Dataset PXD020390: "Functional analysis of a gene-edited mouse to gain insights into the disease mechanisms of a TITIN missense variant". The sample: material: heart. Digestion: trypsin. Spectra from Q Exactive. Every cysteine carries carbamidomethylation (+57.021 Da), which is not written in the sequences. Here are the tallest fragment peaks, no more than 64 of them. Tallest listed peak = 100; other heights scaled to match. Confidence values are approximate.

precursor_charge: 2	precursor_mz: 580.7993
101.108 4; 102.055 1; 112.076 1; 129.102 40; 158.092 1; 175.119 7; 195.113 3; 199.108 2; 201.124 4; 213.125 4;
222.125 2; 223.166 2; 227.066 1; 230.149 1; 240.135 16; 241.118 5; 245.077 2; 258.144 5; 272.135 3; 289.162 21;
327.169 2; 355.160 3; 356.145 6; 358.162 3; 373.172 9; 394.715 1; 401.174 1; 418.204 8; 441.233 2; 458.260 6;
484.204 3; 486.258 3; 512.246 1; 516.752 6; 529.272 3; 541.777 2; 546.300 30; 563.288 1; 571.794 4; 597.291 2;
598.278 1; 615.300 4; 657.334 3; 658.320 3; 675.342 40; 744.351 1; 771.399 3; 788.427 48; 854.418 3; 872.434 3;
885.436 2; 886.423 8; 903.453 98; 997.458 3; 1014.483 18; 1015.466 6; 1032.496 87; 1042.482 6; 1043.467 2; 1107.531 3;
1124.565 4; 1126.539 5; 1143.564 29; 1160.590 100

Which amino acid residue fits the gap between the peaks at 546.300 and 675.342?
The separation is 129.042, consistent with glutamate (E) at residue mass 129.043.

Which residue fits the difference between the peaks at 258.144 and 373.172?
A difference of 115.028 is observed; it matches aspartate (D), residue mass 115.027.

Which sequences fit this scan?
1. KEDIEKENR (0.99)

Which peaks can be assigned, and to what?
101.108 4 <a1>; 102.055 1 <imm(E)>; 112.076 1 <n/a>; 129.102 40 <n/a>; 158.092 1 <y1-NH3>; 175.119 7 <y1>; 195.113 3 <n/a>; 199.108 2 <n/a>; 201.124 4 <n/a>; 213.125 4 <n/a>;
222.125 2 <n/a>; 223.166 2 <n/a>; 227.066 1 <int. ED-H2O>; 230.149 1 <a2>; 240.135 16 <b2-H2O>; 241.118 5 <b2-NH3>; 245.077 2 <int. ED>; 258.144 5 <b2>; 272.135 3 <y2-NH3>; 289.162 21 <y2>;
327.169 2 <n/a>; 355.160 3 <b3-H2O>; 356.145 6 <b3-NH3>; 358.162 3 <int. EDI>; 373.172 9 <b3>; 394.715 1 <y6 2+>; 401.174 1 <y3-NH3>; 418.204 8 <y3>; 441.233 2 <n/a>; 458.260 6 <a4>;
484.204 3 <n/a>; 486.258 3 <b4>; 512.246 1 <n/a>; 516.752 6 <y8 2+>; 529.272 3 <y4-NH3>; 541.777 2 <n/a>; 546.300 30 <y4>; 563.288 1 <n/a>; 571.794 4 <precursor-H2O 2+>; 597.291 2 <b5-H2O>;
598.278 1 <b5-NH3>; 615.300 4 <b5>; 657.334 3 <y5-H2O>; 658.320 3 <y5-NH3>; 675.342 40 <y5>; 744.351 1 <n/a>; 771.399 3 <y6-NH3>; 788.427 48 <y6>; 854.418 3 <b7-H2O>; 872.434 3 <b7>;
885.436 2 <y7-H2O>; 886.423 8 <y7-NH3>; 903.453 98 <y7>; 997.458 3 <n/a>; 1014.483 18 <y8-H2O>; 1015.466 6 <y8-NH3>; 1032.496 87 <y8>; 1042.482 6 <n/a>; 1043.467 2 <n/a>; 1107.531 3 <n/a>;
1124.565 4 <n/a>; 1126.539 5 <n/a>; 1143.564 29 <n/a>; 1160.590 100 <precursor>

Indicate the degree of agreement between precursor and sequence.
Theoretical m/z 580.7989; mass error +0.6 ppm.

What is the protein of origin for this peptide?
Troponin I, cardiac muscle (Tnni3, P48787), residues 179 to 187.